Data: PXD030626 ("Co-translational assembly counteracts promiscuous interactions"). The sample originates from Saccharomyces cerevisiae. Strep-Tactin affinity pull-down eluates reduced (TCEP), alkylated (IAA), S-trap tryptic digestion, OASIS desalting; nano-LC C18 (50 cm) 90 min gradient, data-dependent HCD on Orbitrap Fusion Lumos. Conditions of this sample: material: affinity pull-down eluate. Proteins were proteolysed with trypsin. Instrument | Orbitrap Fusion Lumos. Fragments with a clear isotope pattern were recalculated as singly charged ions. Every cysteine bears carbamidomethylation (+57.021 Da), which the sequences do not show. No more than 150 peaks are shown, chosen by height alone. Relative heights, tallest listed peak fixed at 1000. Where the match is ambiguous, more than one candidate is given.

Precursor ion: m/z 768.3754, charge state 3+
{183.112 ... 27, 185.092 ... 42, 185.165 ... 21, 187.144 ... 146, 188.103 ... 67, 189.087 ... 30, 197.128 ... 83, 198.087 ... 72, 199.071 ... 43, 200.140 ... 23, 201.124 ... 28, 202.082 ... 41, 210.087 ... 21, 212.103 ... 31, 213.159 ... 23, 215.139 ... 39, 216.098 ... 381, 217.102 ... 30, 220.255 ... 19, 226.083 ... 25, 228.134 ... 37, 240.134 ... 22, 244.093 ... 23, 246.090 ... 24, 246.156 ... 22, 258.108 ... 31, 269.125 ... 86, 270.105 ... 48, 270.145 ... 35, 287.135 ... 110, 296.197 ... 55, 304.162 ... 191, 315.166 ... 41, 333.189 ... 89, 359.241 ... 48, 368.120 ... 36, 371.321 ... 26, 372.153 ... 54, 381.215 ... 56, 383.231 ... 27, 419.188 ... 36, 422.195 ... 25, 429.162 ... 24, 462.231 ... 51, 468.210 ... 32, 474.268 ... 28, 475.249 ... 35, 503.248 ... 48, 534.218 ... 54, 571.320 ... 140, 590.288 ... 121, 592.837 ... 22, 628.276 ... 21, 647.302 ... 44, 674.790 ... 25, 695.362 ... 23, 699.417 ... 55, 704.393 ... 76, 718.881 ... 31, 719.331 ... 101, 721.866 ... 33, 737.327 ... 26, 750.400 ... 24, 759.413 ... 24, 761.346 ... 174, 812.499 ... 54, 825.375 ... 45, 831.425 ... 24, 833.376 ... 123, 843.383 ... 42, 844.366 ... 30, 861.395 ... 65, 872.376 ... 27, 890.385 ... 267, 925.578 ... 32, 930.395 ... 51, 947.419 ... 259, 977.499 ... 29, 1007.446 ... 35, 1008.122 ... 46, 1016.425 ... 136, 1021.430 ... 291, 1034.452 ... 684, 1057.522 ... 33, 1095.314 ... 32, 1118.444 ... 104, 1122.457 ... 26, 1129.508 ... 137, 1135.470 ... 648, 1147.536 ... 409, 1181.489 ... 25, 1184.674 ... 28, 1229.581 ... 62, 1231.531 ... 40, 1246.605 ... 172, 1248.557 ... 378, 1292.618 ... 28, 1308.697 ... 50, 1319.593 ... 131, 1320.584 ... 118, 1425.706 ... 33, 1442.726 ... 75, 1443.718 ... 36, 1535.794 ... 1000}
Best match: STSNLSSPSPVVLSNNEQESAR (0.99)
Mods: none | Elemental formula: C93H155N29O39 | Precursor error: +0.3 ppm | Matched intensity: 31% | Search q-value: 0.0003 | From protein: Protein SGM1 (SGM1, P47166) | Location: 25-46
Peaks accounted for: 189.09 = b2+ | 246.16 = y2+ | 258.11 = b3-H2O+ | 287.14 = y5-NH3++ | 296.20 = PVV internal | 315.17 = SNL internal | 333.19 = y3+ | 372.15 = b4-H2O+ | 381.22 = PSPV internal | 383.23 = SPVV internal | 462.23 = y4+ | 475.25 = a5+ | 503.25 = b5+ | 719.33 = y6+ | 721.87 = y13++ | 833.38 = y7+ | 843.38 = b9-H2O+ | 844.37 = b9-NH3+ | 861.40 = b9+ | 930.40 = y8-NH3+ | 947.42 = y8+ | 1034.45 = y9+ | 1057.52 = b11+ | 1147.54 = y10+ | 1229.58 = y11-NH3+ | 1246.61 = y11+ | 1425.71 = y13-NH3+ | 1442.73 = y13+ | 1443.72 = y13+ isotope